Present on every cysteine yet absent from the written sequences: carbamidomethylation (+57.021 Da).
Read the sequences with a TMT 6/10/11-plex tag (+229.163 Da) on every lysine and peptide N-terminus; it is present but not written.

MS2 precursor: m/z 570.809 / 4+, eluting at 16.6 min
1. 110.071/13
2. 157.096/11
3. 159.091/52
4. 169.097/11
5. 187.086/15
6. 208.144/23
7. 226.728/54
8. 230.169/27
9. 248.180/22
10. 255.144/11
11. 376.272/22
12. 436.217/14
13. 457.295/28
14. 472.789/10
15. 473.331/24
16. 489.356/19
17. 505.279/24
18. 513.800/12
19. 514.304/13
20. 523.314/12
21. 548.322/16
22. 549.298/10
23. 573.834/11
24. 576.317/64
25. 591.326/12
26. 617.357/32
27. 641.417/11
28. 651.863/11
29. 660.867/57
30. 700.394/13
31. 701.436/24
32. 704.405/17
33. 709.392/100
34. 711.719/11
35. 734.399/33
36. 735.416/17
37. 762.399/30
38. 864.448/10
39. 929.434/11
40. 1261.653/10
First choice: STSAWTPSSTTSRPDIK, probability 99%
Modified residues: only the fixed ones
Calculated mass: 2279.2163 Da
Intensity explained: 62%
Bonds covered: 12 of 16
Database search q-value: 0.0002
Organism: Arabidopsis thaliana
Order not fixed by the main ion series: S1-S3, S12-R13, P14-D15
Identified fragments: y11^2 (709.392), b4 (576.317), y10^2 (660.867), imm W (159.091), a5 (734.399), y9^2 (617.357), b5 (762.399), whole tag (230.169), b3 (505.279), y4 (701.436), y1 (376.272), y2 (489.356), a4 (548.322), y7-H2O^2 (514.304), y11-H2O^2 (700.394), y7^2 (523.314), y10-H2O^2 (651.863), y8^2 (573.834), y6^2 (472.789)

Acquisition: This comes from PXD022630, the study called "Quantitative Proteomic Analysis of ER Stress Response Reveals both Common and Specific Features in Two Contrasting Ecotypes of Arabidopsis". The sample analysed here came from Arabidopsis thaliana. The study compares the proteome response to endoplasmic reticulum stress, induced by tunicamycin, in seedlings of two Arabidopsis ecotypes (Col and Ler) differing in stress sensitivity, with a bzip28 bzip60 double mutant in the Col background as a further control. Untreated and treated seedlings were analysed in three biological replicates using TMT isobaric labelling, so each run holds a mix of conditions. Whole 9-day-old seedlings treated 12 h with 5 µg/mL tunicamycin or untreated; urea lysis, TCA precipitation, trypsin digestion, TMT labelling, high-pH reverse-phase fractionation, nanoLC-MS/MS on Q Exactive Plus. Conditions of this sample: material: whole seedlings. The proteins had been digested by trypsin. MS/MS fragmentation: HCD.